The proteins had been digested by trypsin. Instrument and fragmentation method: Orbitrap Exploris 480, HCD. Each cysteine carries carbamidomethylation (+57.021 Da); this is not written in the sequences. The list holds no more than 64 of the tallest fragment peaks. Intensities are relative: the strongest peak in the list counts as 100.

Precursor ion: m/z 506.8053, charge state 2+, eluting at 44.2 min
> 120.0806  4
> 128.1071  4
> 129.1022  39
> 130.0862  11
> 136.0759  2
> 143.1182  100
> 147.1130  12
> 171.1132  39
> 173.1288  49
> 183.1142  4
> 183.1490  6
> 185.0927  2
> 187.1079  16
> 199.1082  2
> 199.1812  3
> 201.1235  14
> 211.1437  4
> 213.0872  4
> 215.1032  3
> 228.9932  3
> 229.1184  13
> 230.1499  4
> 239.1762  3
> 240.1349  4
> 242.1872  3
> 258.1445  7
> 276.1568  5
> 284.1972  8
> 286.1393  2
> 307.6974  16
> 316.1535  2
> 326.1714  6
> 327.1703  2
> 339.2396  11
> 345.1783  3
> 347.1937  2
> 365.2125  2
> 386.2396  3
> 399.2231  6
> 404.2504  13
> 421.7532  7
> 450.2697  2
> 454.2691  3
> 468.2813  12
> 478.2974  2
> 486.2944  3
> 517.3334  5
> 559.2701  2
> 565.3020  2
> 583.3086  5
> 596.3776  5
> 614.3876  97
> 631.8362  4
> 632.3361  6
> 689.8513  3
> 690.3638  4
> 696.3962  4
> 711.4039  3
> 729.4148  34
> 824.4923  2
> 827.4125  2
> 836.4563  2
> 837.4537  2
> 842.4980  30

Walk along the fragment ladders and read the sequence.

The neutral mass calculated from the precursor m/z 506.8053 and charge 2+ is 1011.596 Da.

From a start of water plus a proton (19.018), the y ions read from the C-terminal end:
y1 147.1130: +128.0952 = K
y2 276.1568: +129.0438 = E
y3 404.2504: +128.0936 = K
y4 517.3334: +113.0830 = L/I
y5 614.3876: +97.0542 = P
y6 729.4148: +115.0272 = D
y7 842.4980: +113.0832 = L/I
From the last y ion up to MH+: 170.11 = a mass that would fit A + V, or G + L/I

b ions: N-terminus first, starting mass one proton (1.007):
b2 171.1132: +170.1059 = a mass that would fit A + V, or G + L/I
b3 284.1972: +113.0840 = L/I
b4 399.2231: +115.0259 = D

Partial sequence: <170.1059>LDPLKEK. L is written for L/I.

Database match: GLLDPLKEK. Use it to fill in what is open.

170.1059: GL, 170.106 by calculation
Its calculated mass is 1011.596 Da, and the precursor gives 1011.596.

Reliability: 0.99
Peak identities: {"143.12": "a(2)", "614.39": "y(5)", "171.11": "b(2)", "129.10": "y(1)-H2O", "729.41": "y(6)", "842.50": "y(7)", "307.70": "y(5)(2+)", "201.12": "internal-LD-CO", "404.25": "y(3)", "229.12": "internal-LD", "468.28": "internal-PLKE", "147.11": "y(1)", "130.09": "y(1)-NH3", "339.24": "internal-PLK", "284.20": "b(3)", "258.14": "y(2)-H2O", "421.75": "y(7)(2+)", "399.22": "b(4)", "326.17": "internal-LDP", "183.15": "internal-PL-CO", "276.16": "y(2)", "596.38": "y(5)-H2O", "517.33": "y(4)", "211.14": "internal-PL", "213.09": "internal-DP", "711.40": "y(6)-H2O", "454.27": "internal-DPLK", "242.19": "internal-LK", "386.24": "y(3)-H2O", "185.09": "internal-DP-CO", "365.21": "y(6)(2+)", "478.30": "y(8)(2+)", "824.49": "y(7)-H2O"}